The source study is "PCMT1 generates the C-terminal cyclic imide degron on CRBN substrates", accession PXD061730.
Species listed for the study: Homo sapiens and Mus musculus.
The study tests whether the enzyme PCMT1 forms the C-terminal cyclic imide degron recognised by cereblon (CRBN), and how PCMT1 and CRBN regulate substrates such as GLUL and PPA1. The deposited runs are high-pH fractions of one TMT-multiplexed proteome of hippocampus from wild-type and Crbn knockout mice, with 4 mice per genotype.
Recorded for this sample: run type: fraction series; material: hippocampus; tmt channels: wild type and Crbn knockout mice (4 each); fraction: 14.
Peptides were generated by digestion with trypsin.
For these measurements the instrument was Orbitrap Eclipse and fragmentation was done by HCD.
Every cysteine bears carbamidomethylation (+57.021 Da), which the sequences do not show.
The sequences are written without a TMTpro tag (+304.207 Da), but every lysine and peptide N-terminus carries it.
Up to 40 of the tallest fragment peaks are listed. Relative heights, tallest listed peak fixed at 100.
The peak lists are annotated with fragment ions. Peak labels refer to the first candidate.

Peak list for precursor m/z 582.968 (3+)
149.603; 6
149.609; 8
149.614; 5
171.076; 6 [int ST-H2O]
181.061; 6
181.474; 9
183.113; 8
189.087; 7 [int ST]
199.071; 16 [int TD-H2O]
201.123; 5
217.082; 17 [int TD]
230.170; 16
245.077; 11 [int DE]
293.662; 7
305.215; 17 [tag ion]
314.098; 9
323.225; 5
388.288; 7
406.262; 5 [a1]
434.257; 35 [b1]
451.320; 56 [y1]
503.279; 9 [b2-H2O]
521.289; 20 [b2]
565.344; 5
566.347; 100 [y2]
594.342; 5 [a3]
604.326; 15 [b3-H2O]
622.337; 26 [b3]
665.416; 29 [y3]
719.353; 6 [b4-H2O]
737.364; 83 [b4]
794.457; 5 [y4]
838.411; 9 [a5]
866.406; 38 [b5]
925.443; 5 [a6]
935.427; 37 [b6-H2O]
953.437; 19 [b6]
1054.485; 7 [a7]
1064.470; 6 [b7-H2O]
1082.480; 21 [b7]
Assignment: ESTDESEVDK
How sure: 99%
Other possibilities: n/a
Calculated mass: 1745.8816 Da
Matched intensity: 87%
Measured neutral mass: 1745.882 Da
Order taken from the database: none